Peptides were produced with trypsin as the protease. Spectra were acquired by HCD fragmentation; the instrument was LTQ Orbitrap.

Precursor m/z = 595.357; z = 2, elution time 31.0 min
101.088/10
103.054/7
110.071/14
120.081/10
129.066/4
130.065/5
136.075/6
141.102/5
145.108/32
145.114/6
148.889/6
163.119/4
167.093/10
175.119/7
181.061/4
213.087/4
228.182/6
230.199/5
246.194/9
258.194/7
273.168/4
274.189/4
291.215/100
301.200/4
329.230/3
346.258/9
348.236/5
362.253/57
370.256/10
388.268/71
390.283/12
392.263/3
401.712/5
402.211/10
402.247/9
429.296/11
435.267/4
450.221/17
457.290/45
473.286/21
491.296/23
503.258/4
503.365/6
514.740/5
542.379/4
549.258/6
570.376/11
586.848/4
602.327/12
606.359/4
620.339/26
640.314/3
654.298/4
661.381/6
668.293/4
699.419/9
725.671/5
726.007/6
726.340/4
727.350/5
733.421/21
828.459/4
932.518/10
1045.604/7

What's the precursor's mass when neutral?
1188.699 Da. Working: subtract the proton mass 1.00728 from the m/z, then multiply by 2.

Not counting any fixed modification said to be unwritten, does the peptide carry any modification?
Yes (an iTRAQ 4-plex tag on the N-terminus and an iTRAQ 4-plex tag on K8).

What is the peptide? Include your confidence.
* [+144.1021]-LAQLEEAK[+144.1021] (firm, 99%)

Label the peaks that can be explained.
291.215 y1+, 362.253 y2+, 491.296 y3+, 620.339 y4+, 733.421 y5+, 932.518 y7+, 258.194 b1+, 329.230 b2+, 457.290 b3+, 570.376 b4+, 699.419 b5+, 828.459 b6+, 274.189 y1-NH3+, 473.286 y3-H2O+, 602.327 y4-H2O+, 230.199 a1+, 429.296 a3+, 542.379 a4+, 586.848 precursor-NH3++, 145.108 tag ion

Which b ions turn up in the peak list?
b1, b2, b3, b4, b5 and b6.

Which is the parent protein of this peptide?
ATP synthase peripheral stalk subunit b, mitochondrial (ATP5PB, P24539), residues 132 to 139.

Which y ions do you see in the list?
y1, y2, y3, y4, y5 and y7.

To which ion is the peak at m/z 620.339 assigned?
For m/z 620.339, the assignment is y4+: the last 4 residues (EEAK), charge 1+.